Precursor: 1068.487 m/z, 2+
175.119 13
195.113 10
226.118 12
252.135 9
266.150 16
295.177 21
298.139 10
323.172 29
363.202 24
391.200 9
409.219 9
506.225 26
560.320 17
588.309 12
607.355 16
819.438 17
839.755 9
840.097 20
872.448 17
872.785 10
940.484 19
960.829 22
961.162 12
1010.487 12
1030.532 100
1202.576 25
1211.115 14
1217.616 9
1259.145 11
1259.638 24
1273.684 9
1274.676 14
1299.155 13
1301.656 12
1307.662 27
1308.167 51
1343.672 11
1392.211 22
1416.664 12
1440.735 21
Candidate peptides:
#1 QPS[+79.9663]LDVDVGDPNPDVVSFR, 0.99
Chemical formula: C89H139N24O35P
Intensity explained: 29%
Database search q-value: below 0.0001
Protein: Dual specificity calcium/calmodulin-dependent 3',5'-cyclic nucleotide phosphodiesterase 1B (Pde1b, Q01065)
Residues: 463-481
Taxon: Mus musculus
Precursor neutral mass: 2134.959 Da
Residues the ladder does not order: Q1-P2, S3-V6, G9-D10, P11-N12, P13-D14, S17-F18
Marked peaks: 175.119 = y1 | 226.118 = b2 | 409.219 = y3 | 607.355 = y5 | 819.438 = y7 | 1030.532 = y9 | 1202.576 = y11 | 1301.656 = y12 | 1416.664 = y13

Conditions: Taxon: Mus musculus. Sample conditions: strain: C57; material: sensorimotor cortex homogenate; treatment: monomeric alpha-synuclein (control); time: 3 months post-injection; extract: phosphopeptide enrichment (PolyMAC). The peptides result from digestion with trypsin. Note that the data were acquired on Orbitrap Fusion Lumos with HCD fragmentation.